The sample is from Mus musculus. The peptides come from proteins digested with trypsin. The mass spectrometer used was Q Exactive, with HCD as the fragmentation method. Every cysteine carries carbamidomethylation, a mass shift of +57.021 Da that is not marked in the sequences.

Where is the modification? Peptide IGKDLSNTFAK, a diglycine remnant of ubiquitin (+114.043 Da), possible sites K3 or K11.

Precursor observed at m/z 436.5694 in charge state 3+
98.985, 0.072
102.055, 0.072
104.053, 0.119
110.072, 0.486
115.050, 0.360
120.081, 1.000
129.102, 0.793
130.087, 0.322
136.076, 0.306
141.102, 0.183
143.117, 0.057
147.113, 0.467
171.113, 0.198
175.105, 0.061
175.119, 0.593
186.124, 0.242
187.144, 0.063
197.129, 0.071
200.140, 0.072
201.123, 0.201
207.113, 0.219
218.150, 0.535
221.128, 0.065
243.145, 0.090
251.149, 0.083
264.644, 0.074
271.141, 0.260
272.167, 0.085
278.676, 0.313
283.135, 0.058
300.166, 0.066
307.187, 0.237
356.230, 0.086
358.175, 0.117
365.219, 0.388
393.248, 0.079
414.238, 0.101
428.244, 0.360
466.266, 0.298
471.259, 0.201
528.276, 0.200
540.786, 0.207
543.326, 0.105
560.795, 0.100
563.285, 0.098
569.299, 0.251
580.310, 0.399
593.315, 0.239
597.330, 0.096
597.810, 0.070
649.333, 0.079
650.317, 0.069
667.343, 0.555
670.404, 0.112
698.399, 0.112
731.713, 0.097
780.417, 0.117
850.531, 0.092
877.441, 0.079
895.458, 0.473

Assigned site K3: IGK(gg)DLSNTFAK. Putting the modification on K3 matches y2 at 218.150, y6 at 667.343 and y8 at 895.458; putting it on K11 does not.

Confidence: confident, 99%
Marked peaks: 120.081 = Imm-F; 129.102 = y1-H2O; 130.087 = y1-NH3; 143.117 = a2; 147.113 = y1; 171.113 = b2; 200.140 = y2-H2O; 201.123 = y2-NH3; 218.150 = y2; 264.644 = b4²⁺; 300.166 = int. GK(gg); 358.175 = int. K(gg)D; 365.219 = y3; 466.266 = y4; 471.259 = int. K(gg)DL; 528.276 = b4; 563.285 = y5-NH3; 569.299 = y9²⁺; 580.310 = y5; 597.810 = y10²⁺; 649.333 = y6-H2O; 650.317 = y6-NH3; 667.343 = y6; 780.417 = y7; 877.441 = y8-H2O; 895.458 = y8